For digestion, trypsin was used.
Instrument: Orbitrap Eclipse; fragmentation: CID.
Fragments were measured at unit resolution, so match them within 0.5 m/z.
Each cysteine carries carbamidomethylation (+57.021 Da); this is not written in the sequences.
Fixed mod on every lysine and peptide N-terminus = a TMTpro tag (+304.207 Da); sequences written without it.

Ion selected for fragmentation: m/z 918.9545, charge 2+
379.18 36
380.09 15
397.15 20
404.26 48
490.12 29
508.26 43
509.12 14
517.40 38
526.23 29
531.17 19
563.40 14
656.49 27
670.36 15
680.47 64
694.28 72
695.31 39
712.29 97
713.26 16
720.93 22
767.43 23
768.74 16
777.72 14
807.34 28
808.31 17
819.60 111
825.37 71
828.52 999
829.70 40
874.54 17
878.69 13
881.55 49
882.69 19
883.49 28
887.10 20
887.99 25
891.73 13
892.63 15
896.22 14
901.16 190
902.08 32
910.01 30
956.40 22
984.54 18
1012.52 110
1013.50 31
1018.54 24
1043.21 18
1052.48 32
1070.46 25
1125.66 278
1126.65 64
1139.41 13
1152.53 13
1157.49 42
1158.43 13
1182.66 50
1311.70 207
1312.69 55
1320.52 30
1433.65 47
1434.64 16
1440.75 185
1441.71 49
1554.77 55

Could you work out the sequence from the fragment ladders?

In neutral form, the 2+ precursor at m/z 918.9545 has a mass of 1835.894 Da.

From a start of water plus a proton (19.018), the y ions read from the C-terminal end:
y 397.15: +378.13 = an unresolved gap
y 526.23: +129.08 = E
y 712.29: +186.06 = possibly W, or A + D, or E + G, or S + V (order not shown)
y 825.37: +113.08 = L/I
y 956.40: +131.03 = M
y 1070.46: +114.06 = N
y 1157.49: +87.03 = S
y 1320.52: +163.03 = Y
y 1433.65: +113.13 = L/I
MH+ exceeds the last y ion by 403.25, corresponding to V with the terminal +304.21

b series read N-terminus first; origin at a proton (1.007):
b1 404.26: +403.25 = V with the terminal +304.21
b2 517.40: +113.14 = L/I
b3 680.47: +163.07 = Y
b4 767.43: +86.96 = S
b5 881.55: +114.12 = N
b6 1012.52: +130.97 = M
b7 1125.66: +113.14 = L/I
b8 1182.66: +57.00 = G
b9 1311.70: +129.04 = E
b10 1440.75: +129.05 = E
b11 1554.77: +114.02 = N
Step from the last b ion to MH+ less water: 264.12 = possibly T + Y (order not shown)

From these steps alone: VLYSNMLGEEN{264.12}. Leu and Ile weigh the same, so both are written L.

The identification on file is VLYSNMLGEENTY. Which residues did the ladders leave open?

TY accounts for the 264.12 gap (calc. 264.111).
Peptide mass: 1835.894 Da (calculated).

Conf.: 99%
Assignments: 379.18 y3-H2O, 397.15 y3, 404.26 b1, 508.26 y4-H2O, 517.40 b2, 526.23 y4, 680.47 b3, 694.28 y6-H2O, 712.29 y6, 713.26 y6 isotope, 767.43 b4, 807.34 y7-H2O, 825.37 y7, 881.55 b5, 882.69 b5 isotope, 910.01 precursor-H2O++, 956.40 y8, 1012.52 b6, 1013.50 b6 isotope, 1052.48 y9-H2O, 1070.46 y9, 1125.66 b7, 1126.65 b7 isotope, 1157.49 y10, 1158.43 y10 isotope, 1182.66 b8, 1311.70 b9, 1312.69 b9 isotope, 1320.52 y11, 1433.65 y12, 1434.64 y12 isotope, 1440.75 b10, 1441.71 b10 isotope, 1554.77 b11